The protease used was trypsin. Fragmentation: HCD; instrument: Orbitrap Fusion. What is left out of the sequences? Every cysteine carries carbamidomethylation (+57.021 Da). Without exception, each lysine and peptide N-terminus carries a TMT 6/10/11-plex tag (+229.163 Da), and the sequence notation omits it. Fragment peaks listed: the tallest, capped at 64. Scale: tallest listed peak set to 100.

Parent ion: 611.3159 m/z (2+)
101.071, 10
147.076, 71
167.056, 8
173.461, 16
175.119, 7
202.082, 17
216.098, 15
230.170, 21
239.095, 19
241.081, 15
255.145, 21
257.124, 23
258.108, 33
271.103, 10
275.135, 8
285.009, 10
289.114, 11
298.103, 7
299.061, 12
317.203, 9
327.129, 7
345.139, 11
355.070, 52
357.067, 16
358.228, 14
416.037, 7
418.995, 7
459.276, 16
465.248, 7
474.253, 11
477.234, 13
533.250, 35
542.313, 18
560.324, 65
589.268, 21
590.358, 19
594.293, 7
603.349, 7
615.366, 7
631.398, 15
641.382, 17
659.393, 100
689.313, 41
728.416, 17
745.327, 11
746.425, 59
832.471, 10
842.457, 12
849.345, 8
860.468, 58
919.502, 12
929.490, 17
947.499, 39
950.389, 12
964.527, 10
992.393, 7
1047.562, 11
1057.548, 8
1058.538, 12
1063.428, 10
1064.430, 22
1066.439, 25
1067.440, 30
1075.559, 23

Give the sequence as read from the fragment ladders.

Taking the precursor at m/z 611.3159 with its charge of 2+, we get a neutral mass of 1220.617 Da.

b series | from N-terminus | start H+ (1.007):
b1 358.228: +357.221 = Q with the terminal +229.16
b2 459.276: +101.048 = T
b3 560.324: +101.048 = T
b4 659.393: +99.069 = V
b5 746.425: +87.032 = S
b6 860.468: +114.043 = N
b7 947.499: +87.031 = S
b8 1075.559: +128.060 = Q
From: last b ion; to: whole peptide (MH+ - H2O); difference: 128.05 = Q

The match is the peptide QTTVSNSQQ. Its calculated mass is 1220.620 Da.

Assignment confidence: near certain
Ion assignments: 659.393 = b4; 147.076 = y1; 560.324 = b3; 746.425 = b5; 860.468 = b6; 947.499 = b7; 258.108 = y2-17; 257.124 = y2-18; 1075.559 = b8; 230.170 = cleaved tag; 542.313 = b3-18; 641.382 = b4-18; 202.082 = int(SN); 728.416 = b5-18; 929.490 = b7-18; 459.276 = b2; 631.398 = a4; 216.098 = int(SQ); 358.228 = b1; 919.502 = a7; 1058.538 = b8-17; 842.457 = b6-18; 345.139 = y3-17; 1047.562 = a8; 289.114 = int(SNS); 832.471 = a6; 101.071 = immonium Q; 271.103 = int(SNS-18); 1057.548 = b8-18; 275.135 = y2